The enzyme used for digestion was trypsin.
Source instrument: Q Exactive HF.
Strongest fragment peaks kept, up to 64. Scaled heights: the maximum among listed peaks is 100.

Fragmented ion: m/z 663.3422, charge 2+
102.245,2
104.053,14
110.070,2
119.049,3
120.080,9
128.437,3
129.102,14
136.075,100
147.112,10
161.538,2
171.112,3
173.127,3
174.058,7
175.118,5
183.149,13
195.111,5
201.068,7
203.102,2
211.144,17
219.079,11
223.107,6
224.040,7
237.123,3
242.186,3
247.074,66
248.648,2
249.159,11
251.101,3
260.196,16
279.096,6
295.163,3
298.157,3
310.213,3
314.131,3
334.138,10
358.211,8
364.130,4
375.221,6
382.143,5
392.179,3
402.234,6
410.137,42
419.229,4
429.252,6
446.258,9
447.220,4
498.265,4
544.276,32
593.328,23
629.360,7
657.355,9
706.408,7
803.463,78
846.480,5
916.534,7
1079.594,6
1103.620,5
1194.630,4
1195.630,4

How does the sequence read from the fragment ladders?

The precursor at m/z 663.3422 with charge 2+ has a neutral mass of 1324.670 Da.

y ladder as read from the C-terminus, with water plus a proton (19.018) as the base:
y1 147.112: +128.094 = K
y2 260.196: +113.084 = L/I
y3 375.221: +115.025 = D
y4 446.258: +71.037 = A
y5 593.328: +147.070 = F
y6 706.408: +113.080 = L/I
y7 803.463: +97.055 = P
y8 916.534: +113.071 = L/I
y9 1079.594: +163.060 = Y
y10 1194.630: +115.036 = D
Beyond the last y ion, up to the whole peptide (MH+): 131.05 = M

b series read N-terminus first; origin at a proton (1.007):
b2 247.074: +246.067 = possibly D + M
b3 410.137: +163.063 = Y

Match = MDYLPIFADLK, mass (calc.) = 1324.674 Da. Telling L from I takes more than these masses.

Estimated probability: 0.95
Other possibilities: MDYLPLFADLK (prob. 0.05)
Fragment assignments (first sequence):
104.053,M immonium
120.080,F immonium
129.102,y1-H2O
136.075,Y immonium
147.112,y1
183.149,int LP-CO
211.144,int LP
219.079,a2
242.186,y2-H2O
247.074,b2
251.101,int DY-CO
260.196,y2
279.096,int DY
334.138,int FAD
358.211,int PIF
375.221,y3
382.143,a3
392.179,int DYL
402.234,y7^2
410.137,b3
446.258,y4
447.220,int IFAD
544.276,int PIFAD
593.328,y5
657.355,int PIFADL
706.408,y6
803.463,y7
916.534,y8
1079.594,y9
1194.630,y10
1195.630,y10 iso1